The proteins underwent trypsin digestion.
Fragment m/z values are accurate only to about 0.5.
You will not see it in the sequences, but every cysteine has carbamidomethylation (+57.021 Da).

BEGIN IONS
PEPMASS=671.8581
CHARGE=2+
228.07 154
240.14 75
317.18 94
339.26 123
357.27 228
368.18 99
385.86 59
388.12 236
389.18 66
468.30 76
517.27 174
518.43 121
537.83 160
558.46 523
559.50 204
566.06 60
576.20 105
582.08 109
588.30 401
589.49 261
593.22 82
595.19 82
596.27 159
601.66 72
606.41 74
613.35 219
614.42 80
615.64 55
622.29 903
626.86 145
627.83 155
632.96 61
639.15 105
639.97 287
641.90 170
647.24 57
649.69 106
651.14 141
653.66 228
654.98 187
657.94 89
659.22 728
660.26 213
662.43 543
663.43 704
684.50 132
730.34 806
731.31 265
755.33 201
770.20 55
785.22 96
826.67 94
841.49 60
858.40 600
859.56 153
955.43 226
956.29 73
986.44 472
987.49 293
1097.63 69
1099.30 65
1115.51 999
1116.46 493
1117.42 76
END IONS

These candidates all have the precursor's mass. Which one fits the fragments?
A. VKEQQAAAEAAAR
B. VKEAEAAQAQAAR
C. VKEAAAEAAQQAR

Option: A; peptide: VKEQQAAAEAAAR.

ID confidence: 0.99
Assignments: 317.18 [y3] | 388.12 [y4] | 517.27 [y5] | 588.30 [y6] | 659.22 [y7] | 730.34 [y8] | 858.40 [y9] | 986.44 [y10] | 1115.51 [y11] | 558.46 [y11^2] | 622.29 [y12^2] | 357.27 [b3] | 613.35 [b5] | 755.33 [b7] | 955.43 [b9] | 841.49 [y9-17] | 468.30 [b4-17] | 595.19 [b5-18] | 596.27 [b5-17] | 228.07 [b2 or y2-18] | 662.43 [prec-18^2] | 389.18 [y4 M+1] | 614.42 [b5 M+1] | 660.26 [y7 M+1] | 731.31 [y8 M+1] | 859.56 [y9 M+1] | 956.29 [b9 M+1] | 987.49 [y10 M+1] | 1116.46 [y11 M+1]